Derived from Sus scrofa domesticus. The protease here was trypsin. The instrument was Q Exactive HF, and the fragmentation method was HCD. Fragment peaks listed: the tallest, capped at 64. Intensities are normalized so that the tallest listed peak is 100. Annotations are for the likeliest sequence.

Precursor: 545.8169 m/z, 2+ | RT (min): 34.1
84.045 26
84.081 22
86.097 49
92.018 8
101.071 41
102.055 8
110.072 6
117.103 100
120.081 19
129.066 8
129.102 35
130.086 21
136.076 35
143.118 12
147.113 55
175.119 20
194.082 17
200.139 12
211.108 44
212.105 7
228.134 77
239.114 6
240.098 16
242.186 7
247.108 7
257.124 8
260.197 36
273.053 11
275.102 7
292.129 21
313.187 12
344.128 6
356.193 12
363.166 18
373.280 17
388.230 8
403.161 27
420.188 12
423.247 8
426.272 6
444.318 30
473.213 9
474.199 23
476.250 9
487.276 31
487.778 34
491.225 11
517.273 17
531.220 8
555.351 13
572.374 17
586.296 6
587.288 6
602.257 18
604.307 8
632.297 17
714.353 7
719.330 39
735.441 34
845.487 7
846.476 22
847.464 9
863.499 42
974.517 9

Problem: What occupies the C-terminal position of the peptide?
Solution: K, that is, lysine.

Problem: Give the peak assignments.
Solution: y1 +K = 147.113, y2 +L = 260.197, y3 +L = 373.280, y4 +A = 444.318, y5 +Q = 572.374, y6 +Y = 735.441, y7 +Q = 863.499, b2 +VQ = 228.134, b3 +Q = 356.193, y1-18 = 129.102, y1-17 = 130.086, y2-18 = 242.186, y5-17 = 555.351, y7-17 = 846.476, b2-17 = 211.108, a2 = 200.139, QQ internal = 257.124, QY internal = 292.129, QAL internal = 313.187, YQA internal = 363.166, QQY internal = 420.188, QALL internal = 426.272, YQAL internal = 476.250, QYQA internal = 491.225, immonium Q-17 = 84.045, immonium K-17 = 84.081, immonium L/I = 86.097, immonium Q = 101.071, immonium Y = 136.076

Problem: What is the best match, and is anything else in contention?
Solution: VQQYQALLK
ID confidence: 0.99

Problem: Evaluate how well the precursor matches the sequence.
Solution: Against the calculated m/z of 545.8164, the error is +0.9 ppm.

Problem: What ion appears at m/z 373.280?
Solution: Ion: y3. m/z: 373.280. Corresponds to the last 3 residues (LLK), charge 1+.

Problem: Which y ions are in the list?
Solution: y1, y2, y3, y4, y5, y6 and y7.

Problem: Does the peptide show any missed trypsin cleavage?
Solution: No, none.